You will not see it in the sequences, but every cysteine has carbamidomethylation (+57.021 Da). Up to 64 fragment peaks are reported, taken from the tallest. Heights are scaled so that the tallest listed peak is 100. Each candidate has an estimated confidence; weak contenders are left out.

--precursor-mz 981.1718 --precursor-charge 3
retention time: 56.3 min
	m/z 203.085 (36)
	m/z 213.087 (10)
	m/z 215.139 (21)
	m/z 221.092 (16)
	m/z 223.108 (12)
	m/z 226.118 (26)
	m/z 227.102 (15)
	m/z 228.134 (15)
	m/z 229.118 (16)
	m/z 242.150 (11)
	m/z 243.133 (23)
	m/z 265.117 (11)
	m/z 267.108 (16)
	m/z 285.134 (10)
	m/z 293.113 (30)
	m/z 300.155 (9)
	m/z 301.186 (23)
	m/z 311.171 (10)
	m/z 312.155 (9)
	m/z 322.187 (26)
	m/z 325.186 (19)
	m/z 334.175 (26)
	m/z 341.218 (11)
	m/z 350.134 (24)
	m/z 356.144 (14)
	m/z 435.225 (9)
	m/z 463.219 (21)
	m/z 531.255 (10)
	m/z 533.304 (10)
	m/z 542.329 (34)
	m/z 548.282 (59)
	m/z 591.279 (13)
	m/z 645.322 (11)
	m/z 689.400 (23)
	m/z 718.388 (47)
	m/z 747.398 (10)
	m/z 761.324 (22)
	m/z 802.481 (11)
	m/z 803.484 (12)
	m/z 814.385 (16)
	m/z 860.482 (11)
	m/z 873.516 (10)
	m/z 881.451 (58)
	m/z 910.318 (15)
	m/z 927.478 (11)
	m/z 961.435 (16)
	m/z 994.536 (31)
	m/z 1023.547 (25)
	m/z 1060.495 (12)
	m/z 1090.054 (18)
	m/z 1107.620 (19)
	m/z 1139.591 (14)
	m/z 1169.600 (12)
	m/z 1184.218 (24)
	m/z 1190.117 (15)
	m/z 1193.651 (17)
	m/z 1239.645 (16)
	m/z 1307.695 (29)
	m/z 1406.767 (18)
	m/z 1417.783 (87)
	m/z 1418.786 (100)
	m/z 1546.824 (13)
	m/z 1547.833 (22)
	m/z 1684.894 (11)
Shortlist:
- LGYEVTIFEAFHVPGGVLMYGIPEFR, probability 85%
PTMs: none; Monoisotopic mass: 2940.4884 Da; Mass error: +1.7 ppm; Share of listed intensity explained: 24%; Bond coverage: 7 of 25; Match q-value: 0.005; From protein: Glutamate synthase (NADPH), homotetrameric (Cthe_0372, A3DCD1); Taxon: Acetivibrio thermocellus; Neutral mass: 2940.494 Da; Order not shown by the fragments: L1-Y3, V5-M19, G21-I22, F25-R26
Marked peaks:
	m/z 203.085 (36) = ?
	m/z 213.087 (10) = ?
	m/z 215.139 (21) = ?
	m/z 221.092 (16) = ?
	m/z 223.108 (12) = ?
	m/z 226.118 (26) = y3^2+
	m/z 227.102 (15) = ?
	m/z 228.134 (15) = ?
	m/z 229.118 (16) = ?
	m/z 242.150 (11) = ?
	m/z 243.133 (23) = ?
	m/z 265.117 (11) = ?
	m/z 267.108 (16) = ?
	m/z 285.134 (10) = ?
	m/z 293.113 (30) = ?
	m/z 300.155 (9) = ?
	m/z 301.186 (23) = ?
	m/z 311.171 (10) = int(VPGG)
	m/z 312.155 (9) = ?
	m/z 322.187 (26) = y2
	m/z 325.186 (19) = ?
	m/z 334.175 (26) = b3
	m/z 341.218 (11) = ?
	m/z 350.134 (24) = int(GYE)
	m/z 356.144 (14) = ?
	m/z 435.225 (9) = a4
	m/z 463.219 (21) = b4
	m/z 531.255 (10) = y4-17
	m/z 533.304 (10) = ?
	m/z 542.329 (34) = ?
	m/z 548.282 (59) = y4
	m/z 591.279 (13) = ?
	m/z 645.322 (11) = b6-18
	m/z 689.400 (23) = ?
	m/z 718.388 (47) = y6
	m/z 747.398 (10) = ?
	m/z 761.324 (22) = ?
	m/z 802.481 (11) = ?
	m/z 803.484 (12) = ?
	m/z 814.385 (16) = ?
	m/z 860.482 (11) = ?
	m/z 873.516 (10) = ?
	m/z 881.451 (58) = y7
	m/z 910.318 (15) = ?
	m/z 927.478 (11) = ?
	m/z 961.435 (16) = ?
	m/z 994.536 (31) = ?
	m/z 1023.547 (25) = ?
	m/z 1060.495 (12) = ?
	m/z 1090.054 (18) = ?
	m/z 1107.620 (19) = ?
	m/z 1139.591 (14) = ?
	m/z 1169.600 (12) = ?
	m/z 1184.218 (24) = ?
	m/z 1190.117 (15) = ?
	m/z 1193.651 (17) = ?
	m/z 1239.645 (16) = ?
	m/z 1307.695 (29) = ?
	m/z 1406.767 (18) = ?
	m/z 1417.783 (87) = ?
	m/z 1418.786 (100) = ?
	m/z 1546.824 (13) = ?
	m/z 1547.833 (22) = ?
	m/z 1684.894 (11) = ?

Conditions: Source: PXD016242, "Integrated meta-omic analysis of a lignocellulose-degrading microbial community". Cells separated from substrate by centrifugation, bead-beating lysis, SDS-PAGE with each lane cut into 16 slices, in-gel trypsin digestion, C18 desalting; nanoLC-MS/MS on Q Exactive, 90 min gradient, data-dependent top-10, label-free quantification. Proteolytic enzyme: trypsin. Acquisition details: instrument Q Exactive, fragmentation HCD.